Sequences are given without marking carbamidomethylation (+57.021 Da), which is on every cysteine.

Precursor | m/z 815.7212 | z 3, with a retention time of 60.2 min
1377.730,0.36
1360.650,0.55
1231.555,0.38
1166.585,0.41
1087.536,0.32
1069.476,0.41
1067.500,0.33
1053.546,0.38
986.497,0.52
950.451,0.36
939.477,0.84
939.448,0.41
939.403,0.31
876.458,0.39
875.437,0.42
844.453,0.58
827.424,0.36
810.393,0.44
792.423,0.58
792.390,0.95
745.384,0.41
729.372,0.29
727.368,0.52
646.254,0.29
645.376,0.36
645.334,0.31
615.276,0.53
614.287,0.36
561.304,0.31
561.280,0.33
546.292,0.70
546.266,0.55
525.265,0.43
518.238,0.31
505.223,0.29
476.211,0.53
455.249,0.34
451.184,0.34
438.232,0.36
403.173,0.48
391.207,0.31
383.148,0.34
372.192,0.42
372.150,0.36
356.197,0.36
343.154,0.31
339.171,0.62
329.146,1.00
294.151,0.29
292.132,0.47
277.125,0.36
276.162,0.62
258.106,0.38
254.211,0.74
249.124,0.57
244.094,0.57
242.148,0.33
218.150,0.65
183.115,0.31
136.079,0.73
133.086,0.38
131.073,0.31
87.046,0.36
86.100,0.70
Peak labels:
y(2): 218.150
a(2): 249.124
internal-VND: 329.146
internal-NEQ: 372.150
b(3)-H2O: 372.192
internal-FVND: 476.211
y(9)-H2O^2: 525.265
y(5): 546.292
b(5)-H2O: 614.287
b(5)-NH3: 615.276
b(6)-H2O: 727.368
b(6): 745.384
y(7): 792.423
b(7)-NH3: 827.424
b(7): 844.453
y(8): 939.448
y(9): 1067.500
b(9): 1087.536
y(10)-CH4SO: 1166.585
b(11)-H2O: 1360.650
Top candidate: EFLQNLVNEQYQM(ox)FVNDVAK
ID confidence: highly likely, 90%
Modifications: oxidation on M13
Precursor mass error: -10.8 ppm
Cleavages seen: 8 of 19
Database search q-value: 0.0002
Neutral mass: 2444.142 Da
Order taken from the database: E1-L6, N8-E9, Q10-Y11, F14-V15, N16-V18, A19-K20

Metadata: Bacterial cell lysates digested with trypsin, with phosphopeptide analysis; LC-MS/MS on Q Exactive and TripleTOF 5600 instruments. Sample details: organism: Helicobacter pylori. Proteolysis: trypsin.